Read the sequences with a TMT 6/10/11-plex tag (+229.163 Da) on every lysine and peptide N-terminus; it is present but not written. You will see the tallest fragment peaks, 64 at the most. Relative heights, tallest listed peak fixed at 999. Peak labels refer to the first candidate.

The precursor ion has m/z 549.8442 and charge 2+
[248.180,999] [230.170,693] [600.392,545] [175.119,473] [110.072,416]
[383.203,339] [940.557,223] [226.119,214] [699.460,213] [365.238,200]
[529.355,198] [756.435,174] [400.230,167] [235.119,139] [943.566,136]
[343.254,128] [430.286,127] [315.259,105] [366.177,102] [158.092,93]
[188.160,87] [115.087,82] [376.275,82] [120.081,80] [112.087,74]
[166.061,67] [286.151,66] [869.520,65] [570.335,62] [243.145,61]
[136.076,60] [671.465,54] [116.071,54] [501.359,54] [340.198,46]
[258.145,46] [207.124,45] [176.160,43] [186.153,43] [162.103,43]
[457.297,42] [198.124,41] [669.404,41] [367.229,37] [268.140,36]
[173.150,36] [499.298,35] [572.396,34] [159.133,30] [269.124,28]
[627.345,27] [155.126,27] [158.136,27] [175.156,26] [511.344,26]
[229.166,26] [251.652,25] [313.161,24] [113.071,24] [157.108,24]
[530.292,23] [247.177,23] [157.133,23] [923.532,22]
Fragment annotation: 112.09 = imm R-NH3, 157.11 = y1-H2O, 158.09 = y1-NH3, 175.12 = y1, 230.17 = intact tag, 258.15 = SVA internal, 286.15 = y2-NH3, 315.26 = a1, 343.25 = b1, 383.20 = y3-NH3, 400.23 = y3, 430.29 = b2, 499.30 = y4, 501.36 = a3, 511.34 = b3-H2O, 529.36 = b3, 570.34 = y5, 572.40 = a4, 600.39 = b4, 669.40 = y6, 671.47 = a5, 699.46 = b5, 756.44 = y7
Top candidate: LSVAVPQR, 99%
Elemental formula: C46[13C]4H88N13[15N]O13; Precursor error: -1.9 ppm; Intensity explained: 50%; Order not shown by the fragments: P6-Q7

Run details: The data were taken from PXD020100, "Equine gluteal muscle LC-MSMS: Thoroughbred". Taxonomy: Equus caballus. Conditions of this sample: strain: Thoroughbred; material: gluteus medius muscle; mixed groups: 5 RER-susceptible and 5 control horses in one TMT11 multiplex. Proteins were subjected to digestion with trypsin. Run on Q Exactive HF.